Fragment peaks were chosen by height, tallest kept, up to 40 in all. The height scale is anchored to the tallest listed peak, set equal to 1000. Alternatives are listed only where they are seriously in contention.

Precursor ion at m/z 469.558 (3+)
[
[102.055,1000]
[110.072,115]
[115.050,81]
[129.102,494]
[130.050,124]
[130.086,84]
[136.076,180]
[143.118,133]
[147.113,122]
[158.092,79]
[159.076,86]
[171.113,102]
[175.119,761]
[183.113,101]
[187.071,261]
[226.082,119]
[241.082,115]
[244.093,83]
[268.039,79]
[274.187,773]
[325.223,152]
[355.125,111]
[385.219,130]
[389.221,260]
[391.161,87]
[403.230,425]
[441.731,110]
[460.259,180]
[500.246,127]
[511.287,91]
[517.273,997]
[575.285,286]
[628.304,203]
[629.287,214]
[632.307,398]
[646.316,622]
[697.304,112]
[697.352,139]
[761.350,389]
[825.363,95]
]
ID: KLM(+15.99)ADGEENEVR (confident, 99%)
Chemical formula: C56H95N17O23S; Theoretical neutral mass: 1405.6507 Da; Intensity explained: 78%; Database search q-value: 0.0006
Peak assignments:
175.119 y1
274.187 y2
403.230 y3
517.273 y4
646.316 y5
389.221 b3
460.259 b4
575.285 b5
632.307 b6
761.350 b7
158.092 y1-NH3
385.219 y3-H2O
500.246 y4-NH3
628.304 y5-H2O
629.287 y5-NH3
325.223 b3-CH4SO
511.287 b5-CH4SO
697.352 b7-CH4SO
159.076 AD-CO internal
187.071 AD internal
226.082 EN-H2O internal
244.093 EN internal
102.055 immonium E

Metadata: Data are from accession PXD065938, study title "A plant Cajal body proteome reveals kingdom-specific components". Sampled organism(s): Nicotiana benthamiana. Digestion protease: trypsin. Processing: isotope clusters collapsed and converted to charge 1; other peaks left as measured.